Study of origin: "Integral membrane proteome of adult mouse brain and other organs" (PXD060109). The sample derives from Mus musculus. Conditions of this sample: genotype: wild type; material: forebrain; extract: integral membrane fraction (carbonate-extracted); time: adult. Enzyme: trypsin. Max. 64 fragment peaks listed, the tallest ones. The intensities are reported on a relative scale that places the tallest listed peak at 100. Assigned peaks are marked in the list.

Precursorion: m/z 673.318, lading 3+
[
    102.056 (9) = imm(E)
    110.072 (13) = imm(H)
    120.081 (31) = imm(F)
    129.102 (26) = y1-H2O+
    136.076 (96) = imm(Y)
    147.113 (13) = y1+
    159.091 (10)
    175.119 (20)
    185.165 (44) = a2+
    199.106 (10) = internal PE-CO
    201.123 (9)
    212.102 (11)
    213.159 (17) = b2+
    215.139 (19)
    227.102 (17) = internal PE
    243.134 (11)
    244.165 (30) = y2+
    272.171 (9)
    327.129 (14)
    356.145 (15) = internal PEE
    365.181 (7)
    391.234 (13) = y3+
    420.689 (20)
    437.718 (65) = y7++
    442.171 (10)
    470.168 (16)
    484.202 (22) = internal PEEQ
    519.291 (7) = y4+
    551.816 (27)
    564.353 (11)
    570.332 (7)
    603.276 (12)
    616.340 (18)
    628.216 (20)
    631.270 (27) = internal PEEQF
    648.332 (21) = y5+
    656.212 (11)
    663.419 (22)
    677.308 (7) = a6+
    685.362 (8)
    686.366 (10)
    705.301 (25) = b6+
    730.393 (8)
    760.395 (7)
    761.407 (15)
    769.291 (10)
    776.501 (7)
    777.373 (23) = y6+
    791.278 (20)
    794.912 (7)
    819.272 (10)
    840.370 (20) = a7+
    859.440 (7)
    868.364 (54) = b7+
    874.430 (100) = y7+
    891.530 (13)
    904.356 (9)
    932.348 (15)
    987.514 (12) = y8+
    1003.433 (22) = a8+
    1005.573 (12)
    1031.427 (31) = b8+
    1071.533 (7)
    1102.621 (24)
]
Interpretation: VLGFC[Trioxidation]HYYLPEEQFPK (fairly confident, 85%); or other (doubtful, 15%)
Chemical formula: C95H132N20O27S
Calculated mass: 2016.9292 Da
Protein: Sodium/potassium-transporting ATPase subunit alpha-3 (Atp1a3, Q6PIC6)
Measured neutral mass: 2016.932 Da
Stretches of unproven order: V1-L2, G3-H6